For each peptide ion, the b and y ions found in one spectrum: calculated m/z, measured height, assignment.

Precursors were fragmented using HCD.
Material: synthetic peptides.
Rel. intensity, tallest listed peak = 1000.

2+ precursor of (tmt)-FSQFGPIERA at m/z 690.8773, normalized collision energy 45
1006.556 30 "b7"
1004.516 130 "y9"
917.484 40 "y8"
893.472 30 "b6"
796.419 740 "b5"
789.425 90 "y7"
739.398 270 "b4"
642.357 160 "y6"
592.329 1000 "b3"
585.336 100 "y5"
488.283 10 "y4"
464.271 380 "b2"
377.239 400 "b1"
375.199 60 "y3"
246.156 420 "y2"

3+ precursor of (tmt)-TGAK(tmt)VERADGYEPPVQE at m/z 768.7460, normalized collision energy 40
1044.645 73 "b6"
965.525 146 "b14(2+)"
916.999 366 "b13(2+)"
868.473 1000 "b12(2+)"
803.951 366 "b11(2+)"
722.420 268 "b10(2+)"
693.909 951 "b9(2+)"
600.877 98 "b7(2+)"
569.293 561 "y5"
522.826 220 "b6(2+)"
472.240 146 "y4"
459.276 49 "b3"
458.305 146 "b5(2+)"
408.771 122 "b4(2+)"
388.239 49 "b2"
375.187 24 "y3"
331.218 122 "b1"
276.119 317 "y2"
148.060 244 "y1"

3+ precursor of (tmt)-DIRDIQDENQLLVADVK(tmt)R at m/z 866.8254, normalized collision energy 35
1968.024 93 "b15"
1328.664 163 "b9"
1212.679 279 "b17(2+)"
1142.746 140 "y8"
1127.640 140 "y17(2+)"
1085.579 302 "b7"
1029.662 465 "y7"
984.515 163 "b15(2+)"
970.552 93 "b6"
935.533 140 "y14(2+)"
916.578 442 "y6"
841.949 186 "b12(2+)"
817.509 395 "y5"
814.962 93 "y12(2+)"
785.407 535 "b11(2+)"
757.449 279 "y11(2+)"
728.865 1000 "b10(2+)"
692.927 70 "y10(2+)"
664.836 349 "b9(2+)"
631.445 488 "y3"
607.814 140 "b8(2+)"
571.877 116 "y8(2+)"
543.293 582 "b7(2+)"
515.335 233 "y7(2+)"
458.793 140 "y6(2+)"
458.281 70 "b2"
373.740 70 "y4(2+)"
345.197 395 "b1"
316.226 604 "y3(2+)"
175.119 558 "y1"

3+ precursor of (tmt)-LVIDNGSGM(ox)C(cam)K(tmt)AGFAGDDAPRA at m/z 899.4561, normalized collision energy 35
1177.557 40 "y21(2+)"
1142.061 60 "b18(2+)"
1128.023 10 "y20(2+)"
1047.485 70 "y11"
1013.967 20 "y18(2+)"
985.552 30 "b8"
976.448 110 "y10"
963.005 10 "b14(2+)"
928.530 30 "b7"
919.427 20 "y9"
889.471 10 "b13(2+)"
860.960 30 "b12(2+)"
841.498 20 "b6"
825.441 30 "b11(2+)"
784.477 60 "b5"
782.891 50 "y13(2+)"
772.358 50 "y8"
702.875 70 "y12(2+)"
701.321 60 "y7"
670.434 360 "b4"
644.300 20 "y6"
555.407 130 "b3"
529.273 410 "y5"
442.323 380 "b2"
414.246 1000 "y4"
343.254 470 "b1"
343.209 240 "y3"
246.156 10 "y2"

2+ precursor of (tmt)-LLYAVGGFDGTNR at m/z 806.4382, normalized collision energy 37
1269.622 250 "y12"
1222.667 20 "b10"
1165.646 130 "b9"
1156.538 260 "y11"
1050.619 30 "b8"
993.475 200 "y10"
922.438 120 "y9"
903.550 100 "b7"
846.529 90 "b6"
823.369 190 "y8"
789.507 190 "b5"
766.348 40 "y7"
709.326 10 "y6"
690.439 410 "b4"
619.402 350 "b3"
562.258 40 "y5"
456.338 460 "b2"
447.231 1000 "y4"
412.188 20 "y8(2+)"
390.210 20 "y3"
343.254 620 "b1"
289.162 30 "y2"
175.119 200 "y1"

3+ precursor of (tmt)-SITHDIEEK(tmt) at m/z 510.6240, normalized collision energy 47
747.445 220 "y4"
634.361 500 "y3"
531.334 1000 "b3"
505.318 430 "y2"
430.286 910 "b2"
392.214 430 "b5(2+)"
376.276 750 "y1"
334.700 250 "b4(2+)"

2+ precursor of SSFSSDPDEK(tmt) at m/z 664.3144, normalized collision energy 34
1006.489 110 "y7"
919.457 140 "y6"
832.425 170 "y5"
717.398 1000 "y4"
620.345 70 "y3"
611.231 40 "b6"
577.282 30 "y8(2+)"
505.318 180 "y2"
503.748 10 "y7(2+)"
416.716 30 "y5(2+)"
409.172 80 "b4"
376.276 120 "y1"
322.140 80 "b3"
175.071 60 "b2"

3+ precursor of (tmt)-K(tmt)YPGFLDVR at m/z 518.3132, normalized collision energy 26
803.441 10 "y7"
689.910 20 "b8(2+)"
640.376 1000 "b7(2+)"
582.863 10 "b6(2+)"
526.321 10 "b5(2+)"
375.749 30 "b2(2+)"
274.187 520 "y2"
175.119 20 "y1"